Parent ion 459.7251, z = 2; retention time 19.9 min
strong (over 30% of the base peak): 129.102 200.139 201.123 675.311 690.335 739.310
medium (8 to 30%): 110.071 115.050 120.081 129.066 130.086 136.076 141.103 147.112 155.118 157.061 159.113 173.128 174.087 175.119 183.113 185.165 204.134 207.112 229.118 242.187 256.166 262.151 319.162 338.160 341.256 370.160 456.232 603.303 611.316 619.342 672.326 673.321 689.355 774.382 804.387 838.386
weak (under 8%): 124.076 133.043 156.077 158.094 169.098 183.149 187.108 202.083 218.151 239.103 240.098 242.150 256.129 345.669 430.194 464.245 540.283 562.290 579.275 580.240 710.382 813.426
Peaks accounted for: 110.071 -> imm. H, 120.081 -> imm. F, 158.094 -> y(1)-NH3, 175.119 -> y(1), 201.123 -> a(2), 229.118 -> b(2), 262.151 -> y(2), 345.669 -> y(6)^2+, 456.232 -> y(4), 603.303 -> y(5), 672.326 -> y(6)-H2O, 690.335 -> y(6)
Peptide call: DLSFGHSR (prob. 0.98)
Modifications: none
Molecular formula: C39H59N13O13
Calculated monoisotopic mass: 917.4355 Da
Error: +0.1 ppm
Share of listed intensity explained: 28%
Bond coverage: 5 of 7
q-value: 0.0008
Protein match: Plakophilin-1 (PKP1, Q13835)
Protein positions: 223-230
Taxon: Homo sapiens
Neutral mass: 917.436 Da
Stretches of unproven order: D1-L2, G5-H6

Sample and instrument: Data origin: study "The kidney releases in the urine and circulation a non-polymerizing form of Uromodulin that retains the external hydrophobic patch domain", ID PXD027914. Sample species: Homo sapiens. Conditions of this sample: material: urine; method: Orbitrap Exploris 480, FAIMS 3 compensation voltages, 180 min gradient. Proteins were digested with trypsin. The method of fragmentation was HCD.